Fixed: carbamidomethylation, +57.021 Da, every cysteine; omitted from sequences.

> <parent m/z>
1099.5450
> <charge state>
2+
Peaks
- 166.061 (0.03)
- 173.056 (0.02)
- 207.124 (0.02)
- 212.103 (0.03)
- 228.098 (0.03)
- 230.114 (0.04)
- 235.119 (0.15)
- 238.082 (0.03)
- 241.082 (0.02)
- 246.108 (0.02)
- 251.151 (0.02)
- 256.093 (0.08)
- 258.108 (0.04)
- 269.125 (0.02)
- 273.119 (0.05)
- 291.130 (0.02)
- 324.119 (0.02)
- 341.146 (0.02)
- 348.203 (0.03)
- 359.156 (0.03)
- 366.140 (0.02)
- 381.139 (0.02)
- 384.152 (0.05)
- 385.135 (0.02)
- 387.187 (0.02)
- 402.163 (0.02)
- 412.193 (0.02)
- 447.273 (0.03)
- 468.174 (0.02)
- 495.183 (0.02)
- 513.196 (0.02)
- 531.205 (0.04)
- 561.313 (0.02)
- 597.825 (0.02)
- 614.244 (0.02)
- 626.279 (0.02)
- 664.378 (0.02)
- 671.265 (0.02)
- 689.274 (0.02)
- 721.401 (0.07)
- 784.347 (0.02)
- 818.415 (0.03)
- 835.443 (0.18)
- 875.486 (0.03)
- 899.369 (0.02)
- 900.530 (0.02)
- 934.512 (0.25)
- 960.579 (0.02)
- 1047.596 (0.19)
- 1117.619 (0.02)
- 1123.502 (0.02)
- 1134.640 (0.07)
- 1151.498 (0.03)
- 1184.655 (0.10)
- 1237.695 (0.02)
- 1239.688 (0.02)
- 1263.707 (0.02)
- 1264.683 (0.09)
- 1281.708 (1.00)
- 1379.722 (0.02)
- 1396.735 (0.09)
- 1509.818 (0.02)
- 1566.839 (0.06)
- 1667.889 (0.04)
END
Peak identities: {"664.38": "y6", "721.40": "y7", "835.44": "y8", "934.51": "y9", "1047.60": "y10", "1184.66": "y11", "1281.71": "y12", "1396.74": "y13", "1509.82": "y14", "1566.84": "y15", "1667.89": "y16", "173.06": "b2", "402.16": "b4", "531.21": "b5", "689.27": "b7", "1151.50": "b11", "818.42": "y8-NH3", "1263.71": "y12-H2O", "1264.68": "y12-NH3", "256.09": "b3-H2O", "384.15": "b4-H2O", "385.14": "b4-NH3", "513.20": "b5-H2O", "614.24": "b6-H2O", "671.27": "b7-H2O", "784.35": "b8-H2O", "899.37": "b9-H2O", "246.11": "a3", "1123.50": "a11", "207.12": "int PH-CO", "212.10": "int TQ-H2O", "230.11": "int TQ", "235.12": "int PH", "251.15": "int HL", "258.11": "int QE", "273.12": "int NGT", "341.15": "int TQE-H2O", "348.20": "int PHL", "359.16": "int TQE", "387.19": "int TGLD", "447.27": "int PHLV", "561.31": "int PHLVN"}
Peptide call: DGTQETGLDPHLVNGTRIAGF (99%)
Formula: C94H148N28O33
Error: -0.4 ppm
Cleavages seen: 13 of 20
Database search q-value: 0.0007
Precursor neutral mass: 2197.075 Da

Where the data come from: Source species: Caenorhabditis elegans. The sample: strain: syp-4::ha(ie29); gfp::cosa-1(meIs8); genotype: HA-tagged SYP-4, GFP-tagged COSA-1; material: meiotic nuclei from germline; time: young adult (48 hours after L1); medium: peptone-enriched nematode growth medium with E. coli OP50; treatment: bait: anti-HA antibody (SYP-4::HA); extract: anti-HA immunoprecipitation, in-gel digestion. Digestion enzyme: chymotrypsin.